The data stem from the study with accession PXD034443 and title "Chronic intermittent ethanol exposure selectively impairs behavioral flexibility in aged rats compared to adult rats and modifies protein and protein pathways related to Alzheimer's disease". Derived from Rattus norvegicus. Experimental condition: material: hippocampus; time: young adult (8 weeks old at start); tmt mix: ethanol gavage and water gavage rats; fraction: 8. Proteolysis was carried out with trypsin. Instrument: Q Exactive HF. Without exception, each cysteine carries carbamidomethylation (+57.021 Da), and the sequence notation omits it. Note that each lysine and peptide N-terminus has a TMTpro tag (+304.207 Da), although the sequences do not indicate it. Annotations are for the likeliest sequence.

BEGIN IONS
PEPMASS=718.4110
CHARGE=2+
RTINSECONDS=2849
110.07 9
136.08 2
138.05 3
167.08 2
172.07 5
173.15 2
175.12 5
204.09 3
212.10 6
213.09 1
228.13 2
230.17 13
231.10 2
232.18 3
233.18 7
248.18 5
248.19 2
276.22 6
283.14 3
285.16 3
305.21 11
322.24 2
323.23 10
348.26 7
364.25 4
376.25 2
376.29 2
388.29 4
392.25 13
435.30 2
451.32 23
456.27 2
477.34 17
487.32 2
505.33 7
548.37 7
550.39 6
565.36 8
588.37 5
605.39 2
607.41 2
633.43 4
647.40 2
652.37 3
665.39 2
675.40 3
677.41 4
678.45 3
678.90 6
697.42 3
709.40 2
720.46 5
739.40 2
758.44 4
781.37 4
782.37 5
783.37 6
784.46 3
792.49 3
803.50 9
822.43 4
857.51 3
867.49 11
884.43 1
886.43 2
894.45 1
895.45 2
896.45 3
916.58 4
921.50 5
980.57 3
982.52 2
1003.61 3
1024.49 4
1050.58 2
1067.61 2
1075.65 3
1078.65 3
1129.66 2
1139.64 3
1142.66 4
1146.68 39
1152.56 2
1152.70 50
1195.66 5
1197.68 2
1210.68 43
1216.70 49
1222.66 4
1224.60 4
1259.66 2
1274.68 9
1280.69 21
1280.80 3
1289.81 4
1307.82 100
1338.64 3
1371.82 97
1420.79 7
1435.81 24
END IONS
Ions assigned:
451.32 y1 +K
550.39 y2 +V
697.42 y3 +M(ox)
784.46 y4 +S
392.25 b1 +S
505.33 b2 +I
652.37 b3 +M(ox)
739.40 b4 +S
886.43 b5 +M(ox)
633.43 y3-64
720.46 y4-64
867.49 y5-64
980.57 y6-64
487.32 b2-18
588.37 b3-64
675.40 b4-64
822.43 b5-64
921.50 b6-64
364.25 a1
477.34 a2
709.40 precursor-18^2
1435.81 precursor
305.21 intact tag
Match: SIM(ox)SM(ox)VK [0.90]
Molecular formula: C49[13C]14H112N10[15N]4O18S2; Monoisotopic mass: 1434.8072 Da; Explained intensity: 20%; Precursor neutral mass: 1434.807 Da; Order not shown by the fragments: none